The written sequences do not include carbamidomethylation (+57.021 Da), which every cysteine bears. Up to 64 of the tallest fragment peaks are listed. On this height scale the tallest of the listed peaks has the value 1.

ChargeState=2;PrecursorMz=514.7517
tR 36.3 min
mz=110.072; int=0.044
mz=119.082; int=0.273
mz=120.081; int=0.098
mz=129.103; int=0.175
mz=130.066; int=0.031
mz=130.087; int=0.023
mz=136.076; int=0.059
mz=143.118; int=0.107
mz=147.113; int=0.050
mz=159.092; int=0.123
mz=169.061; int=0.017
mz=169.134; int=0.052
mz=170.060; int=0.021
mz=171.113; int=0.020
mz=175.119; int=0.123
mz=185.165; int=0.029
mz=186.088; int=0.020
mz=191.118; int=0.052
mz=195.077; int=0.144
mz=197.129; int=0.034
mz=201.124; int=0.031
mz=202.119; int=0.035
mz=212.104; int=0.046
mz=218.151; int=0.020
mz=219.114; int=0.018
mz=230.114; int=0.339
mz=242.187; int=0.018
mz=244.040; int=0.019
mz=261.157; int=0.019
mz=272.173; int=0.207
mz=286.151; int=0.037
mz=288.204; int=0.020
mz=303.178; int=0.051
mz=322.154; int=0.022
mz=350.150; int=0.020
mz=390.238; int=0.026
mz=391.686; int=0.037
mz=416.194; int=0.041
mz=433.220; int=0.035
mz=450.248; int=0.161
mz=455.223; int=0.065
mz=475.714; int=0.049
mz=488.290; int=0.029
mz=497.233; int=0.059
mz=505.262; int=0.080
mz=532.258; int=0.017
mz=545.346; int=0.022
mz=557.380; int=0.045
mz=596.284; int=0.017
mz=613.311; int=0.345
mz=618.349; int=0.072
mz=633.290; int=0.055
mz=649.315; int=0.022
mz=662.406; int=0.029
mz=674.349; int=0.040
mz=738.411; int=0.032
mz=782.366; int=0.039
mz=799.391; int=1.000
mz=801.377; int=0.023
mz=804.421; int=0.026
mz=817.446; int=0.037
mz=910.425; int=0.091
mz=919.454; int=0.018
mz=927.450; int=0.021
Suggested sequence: TQWYFQR, probability 99%
Mods: none
Elemental formula: C49H65N13O12
Bonds covered: 6 of 6
Measured neutral mass: 1027.489 Da
Explained peaks: F immonium 120.081; Y immonium 136.076; W immonium 159.092; y1 175.119; a2 202.119; b2-H2O 212.104; b2 230.114; y2-NH3 286.151; y2 303.178; internal-WY-CO 322.154; internal-WY 350.150; y5-NH3^2 391.686; b3 416.194; y3-NH3 433.220; y3 450.248; y4-NH3 596.284; y4 613.311; y5-NH3 782.366; y5 799.391; y6-NH3 910.425; y6 927.450

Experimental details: The proteins had been digested by trypsin. Instrument: Orbitrap Fusion Lumos; fragmentation: HCD.